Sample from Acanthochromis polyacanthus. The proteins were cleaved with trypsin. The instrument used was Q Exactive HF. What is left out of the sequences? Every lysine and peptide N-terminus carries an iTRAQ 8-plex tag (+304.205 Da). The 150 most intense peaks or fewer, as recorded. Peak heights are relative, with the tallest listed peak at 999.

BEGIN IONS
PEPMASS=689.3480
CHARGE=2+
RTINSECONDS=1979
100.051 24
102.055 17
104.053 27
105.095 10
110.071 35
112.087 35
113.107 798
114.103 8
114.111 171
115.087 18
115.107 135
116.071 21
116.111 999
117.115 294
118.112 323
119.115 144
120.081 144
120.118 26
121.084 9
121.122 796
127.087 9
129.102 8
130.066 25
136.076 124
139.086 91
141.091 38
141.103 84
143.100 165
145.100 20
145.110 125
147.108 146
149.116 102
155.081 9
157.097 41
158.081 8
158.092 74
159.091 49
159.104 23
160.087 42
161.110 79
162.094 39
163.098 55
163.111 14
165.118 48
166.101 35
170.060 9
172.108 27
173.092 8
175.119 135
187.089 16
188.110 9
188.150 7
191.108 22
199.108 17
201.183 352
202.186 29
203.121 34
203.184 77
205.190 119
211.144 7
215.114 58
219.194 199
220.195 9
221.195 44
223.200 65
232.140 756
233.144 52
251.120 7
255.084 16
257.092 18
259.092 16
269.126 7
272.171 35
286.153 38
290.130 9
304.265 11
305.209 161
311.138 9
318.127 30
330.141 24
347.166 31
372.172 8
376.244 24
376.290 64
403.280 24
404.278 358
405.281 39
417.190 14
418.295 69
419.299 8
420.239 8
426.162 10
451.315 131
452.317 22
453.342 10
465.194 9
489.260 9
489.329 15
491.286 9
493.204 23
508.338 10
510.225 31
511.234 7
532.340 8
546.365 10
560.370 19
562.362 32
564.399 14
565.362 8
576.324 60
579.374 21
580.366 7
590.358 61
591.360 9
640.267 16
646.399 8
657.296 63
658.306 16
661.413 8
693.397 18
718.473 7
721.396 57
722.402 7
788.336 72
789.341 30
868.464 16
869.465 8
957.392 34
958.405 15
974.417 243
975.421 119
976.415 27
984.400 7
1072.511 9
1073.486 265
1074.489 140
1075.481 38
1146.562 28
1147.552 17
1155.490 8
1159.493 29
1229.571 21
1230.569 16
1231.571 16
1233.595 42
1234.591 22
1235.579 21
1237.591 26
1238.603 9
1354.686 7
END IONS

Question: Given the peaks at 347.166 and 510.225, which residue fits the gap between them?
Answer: The separation is 163.059, consistent with tyrosine (Y) at residue mass 163.063.

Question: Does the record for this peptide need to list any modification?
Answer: No reportable modification.

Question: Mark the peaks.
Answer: 116.111 (reporter ion) | 113.107 (reporter ion) | 121.122 (reporter ion) | 232.140 (y2) | 404.278 (b1) | 118.112 (reporter ion) | 117.115 (reporter ion) | 974.417 (y7) | 114.111 (reporter ion) | 305.209 (intact tag) | 119.115 (reporter ion) | 115.107 (reporter ion) | 175.119 (y1) | 136.076 (Imm-Y) | 975.421 (y7+i) | 158.092 (y1-NH3) | 788.336 (y6) | 376.290 (a1) | 657.296 (y5) | 590.358 (b2) | 215.114 (y2-NH3) | 721.396 (b3) | 233.144 (y2+i) | 159.091 (Imm-W) | 405.281 (b1+i) | 112.087 (Imm-R-NH3) | 957.392 (y7-NH3) | 562.362 (a2) | 510.225 (y4) | 347.166 (y3) | 318.127 (internal-WM) | 789.341 (y6+i) | 1146.562 (b6) | 104.053 (Imm-M) | 120.118 (reporter ion) | 330.141 (y3-NH3) | 493.204 (y4-NH3) | 693.397 (a3) | 640.267 (y5-NH3) | 868.464 (b4) | 426.162 (internal-FYD) | 591.360 (b2+i) | 465.194 (internal-WMF) | 290.130 (internal-WM-CO) | 311.138 (internal-FY) | 869.465 (b4+i) | 114.103 (reporter ion) | 722.402 (b3+i)

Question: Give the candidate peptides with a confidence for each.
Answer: VWMFYDGR (0.99)

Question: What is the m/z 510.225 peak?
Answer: Ion y4 is the peak at m/z 510.225: the last 4 residues (YDGR), charge 1+.

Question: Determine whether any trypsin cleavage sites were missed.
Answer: Zero.

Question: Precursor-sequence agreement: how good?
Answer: The deviation from the calculated m/z of 689.3500 is -2.9 ppm.